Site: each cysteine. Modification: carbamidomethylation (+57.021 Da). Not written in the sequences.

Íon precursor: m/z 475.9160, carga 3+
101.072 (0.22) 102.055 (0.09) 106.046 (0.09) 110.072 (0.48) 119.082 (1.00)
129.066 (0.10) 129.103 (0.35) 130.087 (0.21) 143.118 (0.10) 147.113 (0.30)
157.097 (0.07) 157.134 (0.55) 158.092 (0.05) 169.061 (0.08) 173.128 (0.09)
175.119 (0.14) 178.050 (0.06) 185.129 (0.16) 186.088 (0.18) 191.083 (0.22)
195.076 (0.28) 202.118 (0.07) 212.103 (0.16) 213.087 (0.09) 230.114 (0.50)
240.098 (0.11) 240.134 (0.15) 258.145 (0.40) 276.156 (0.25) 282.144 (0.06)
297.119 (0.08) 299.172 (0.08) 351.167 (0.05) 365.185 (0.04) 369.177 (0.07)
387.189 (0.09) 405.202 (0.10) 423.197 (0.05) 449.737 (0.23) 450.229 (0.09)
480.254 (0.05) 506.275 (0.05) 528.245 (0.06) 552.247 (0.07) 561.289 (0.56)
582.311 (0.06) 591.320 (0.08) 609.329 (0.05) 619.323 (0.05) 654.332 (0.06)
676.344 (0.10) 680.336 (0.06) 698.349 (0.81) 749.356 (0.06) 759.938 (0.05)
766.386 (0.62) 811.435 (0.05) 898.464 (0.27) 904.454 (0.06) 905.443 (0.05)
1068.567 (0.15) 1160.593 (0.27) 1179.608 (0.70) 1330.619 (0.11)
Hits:
- TQQGLSLHGVEEK, probability 99%
Modifications: none
Elemental formula: C60H100N18O22
Calculated monoisotopic mass: 1424.7260 Da
Intensity explained: 56%
Bonds covered: 10 of 12
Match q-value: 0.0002
Source protein: Helix-turn-helix protein (SRIMR7_34370, A0ABY3ZAA1)
Species: Streptomyces rimosus
Observed mass: 1424.726 Da
Stretches of unproven order: T1-Q2, G9-V10
Ion assignments: immonium Q (101.07) | immonium E (102.06) | immonium H (110.07) | y_1-H2O (129.10) | y_1-NH3 (130.09) | y_1 (147.11) | int GV (157.10) | int QG-CO (158.09) | int QG (186.09) | a_2 (202.12) | b_2-H2O (212.10) | b_2-NH3 (213.09) | b_2 (230.11) | y_2-H2O (258.15) | y_2 (276.16) | int QGL (299.17) | y_3-H2O (387.19) | y_3 (405.20) | int HGVE (423.20) | y_8++ (449.74) | y_9++ (506.28) | y_5 (561.29) | y_12-NH3++ (654.33) | y_6-H2O (680.34) | y_6 (698.35) | y_7 (811.44) | y_8 (898.46) | b_9-NH3 (905.44) | y_10 (1068.57) | y_11-NH3 (1179.61)

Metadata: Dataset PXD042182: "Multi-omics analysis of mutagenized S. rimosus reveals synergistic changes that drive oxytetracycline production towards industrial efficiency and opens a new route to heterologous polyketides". The sample comes from Streptomyces rimosus subsp. rimosus. The sample: material: cells. Digestion of the proteins employed trypsin. Acquisition instrument: Q Exactive HF. Peaks come from MaxQuant's processed lists, in which most multiply charged fragments are given as 1+.